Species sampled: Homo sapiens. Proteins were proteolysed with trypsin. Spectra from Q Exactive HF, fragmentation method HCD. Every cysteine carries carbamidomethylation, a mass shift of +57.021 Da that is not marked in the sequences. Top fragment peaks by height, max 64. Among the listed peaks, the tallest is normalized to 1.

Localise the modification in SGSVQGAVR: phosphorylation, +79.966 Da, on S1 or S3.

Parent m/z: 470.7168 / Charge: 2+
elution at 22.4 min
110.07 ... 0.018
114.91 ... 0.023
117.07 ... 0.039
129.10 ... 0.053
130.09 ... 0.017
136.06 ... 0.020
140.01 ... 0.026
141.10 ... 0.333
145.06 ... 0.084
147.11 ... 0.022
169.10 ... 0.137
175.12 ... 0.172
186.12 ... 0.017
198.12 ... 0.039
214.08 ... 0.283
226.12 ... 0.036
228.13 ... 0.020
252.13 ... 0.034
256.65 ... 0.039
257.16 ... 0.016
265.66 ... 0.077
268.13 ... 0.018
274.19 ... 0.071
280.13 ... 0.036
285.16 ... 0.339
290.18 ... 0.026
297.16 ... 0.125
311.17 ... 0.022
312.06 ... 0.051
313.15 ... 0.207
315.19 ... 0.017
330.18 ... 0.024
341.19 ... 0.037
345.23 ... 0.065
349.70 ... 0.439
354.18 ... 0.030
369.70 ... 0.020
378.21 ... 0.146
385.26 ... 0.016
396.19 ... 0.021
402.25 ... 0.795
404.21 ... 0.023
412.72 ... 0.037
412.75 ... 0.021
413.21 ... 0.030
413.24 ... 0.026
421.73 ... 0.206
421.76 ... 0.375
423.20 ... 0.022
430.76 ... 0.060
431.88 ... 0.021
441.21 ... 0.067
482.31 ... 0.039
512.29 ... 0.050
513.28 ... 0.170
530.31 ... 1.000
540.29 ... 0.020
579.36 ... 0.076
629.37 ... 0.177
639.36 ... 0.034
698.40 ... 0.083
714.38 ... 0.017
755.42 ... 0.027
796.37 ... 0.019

S3 bears the modification, and the peptide is SGS(ph)VQGAVR. The signal assigned to b2 at 145.06 and y7 at 796.37 is compatible with S3 and not with S1.

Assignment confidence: 99%
Fragment ions: 117.07 is a2, 145.06 is b2, 175.12 is y1, 214.08 is b3-H3PO4, 228.13 is internal VQ, 257.16 is y2-NH3, 265.66 is y5²⁺, 274.19 is y2, 285.16 is internal VQG, 312.06 is b3, 313.15 is b4-H3PO4, 315.19 is y6²⁺, 345.23 is y3, 349.70 is y7-H3PO4²⁺, 378.21 is y8-H3PO4²⁺, 402.25 is y4, 421.73 is prec-H3PO4²⁺, 441.21 is b5-H3PO4, 513.28 is y5-NH3, 530.31 is y5, 629.37 is y6, 698.40 is y7-H3PO4, 755.42 is y8-H3PO4, 796.37 is y7